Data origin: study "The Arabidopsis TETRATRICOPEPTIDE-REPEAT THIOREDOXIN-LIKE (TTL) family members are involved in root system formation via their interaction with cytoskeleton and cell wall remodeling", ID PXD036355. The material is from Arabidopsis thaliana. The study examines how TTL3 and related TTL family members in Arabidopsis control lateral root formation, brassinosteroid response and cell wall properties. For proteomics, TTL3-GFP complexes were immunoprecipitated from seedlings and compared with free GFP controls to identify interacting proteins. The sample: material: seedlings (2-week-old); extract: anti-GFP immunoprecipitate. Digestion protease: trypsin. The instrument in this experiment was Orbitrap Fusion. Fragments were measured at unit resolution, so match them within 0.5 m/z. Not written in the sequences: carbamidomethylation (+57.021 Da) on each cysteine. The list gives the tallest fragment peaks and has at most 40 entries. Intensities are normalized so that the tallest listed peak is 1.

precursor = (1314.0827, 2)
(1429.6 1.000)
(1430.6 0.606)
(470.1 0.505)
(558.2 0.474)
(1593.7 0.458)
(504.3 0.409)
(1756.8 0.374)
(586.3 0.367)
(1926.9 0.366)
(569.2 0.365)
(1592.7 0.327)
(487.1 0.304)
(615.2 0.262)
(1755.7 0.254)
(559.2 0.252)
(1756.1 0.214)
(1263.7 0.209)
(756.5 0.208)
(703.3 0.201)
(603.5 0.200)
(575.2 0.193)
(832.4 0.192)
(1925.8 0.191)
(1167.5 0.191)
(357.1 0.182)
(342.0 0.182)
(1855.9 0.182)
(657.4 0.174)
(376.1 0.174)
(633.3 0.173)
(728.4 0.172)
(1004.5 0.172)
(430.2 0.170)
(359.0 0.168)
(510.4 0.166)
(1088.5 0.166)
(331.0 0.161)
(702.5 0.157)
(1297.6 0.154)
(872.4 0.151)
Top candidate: FGGNQVVAVYYPEDKYAQGDYED, probability 90%
PTMs: none | Chemical formula: C119H163N27O41 | Theoretical neutral mass: 2626.1500 Da | Explained intensity: 45% | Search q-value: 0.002
Explained peaks: 359.0 [b4-NH3] | 376.1 [b4] | 487.1 [b5-NH3] | 504.3 [b5] | 575.2 [a6] | 586.3 [b6-NH3] | 603.5 [b6] | 702.5 [b7] | 756.5 [b8-NH3] | 872.4 [b9] | 1088.5 [y9] | 1429.6 [y12] | 1430.6 [y12 isotope] | 1592.7 [y13] | 1755.7 [y14] | 1925.8 [y16]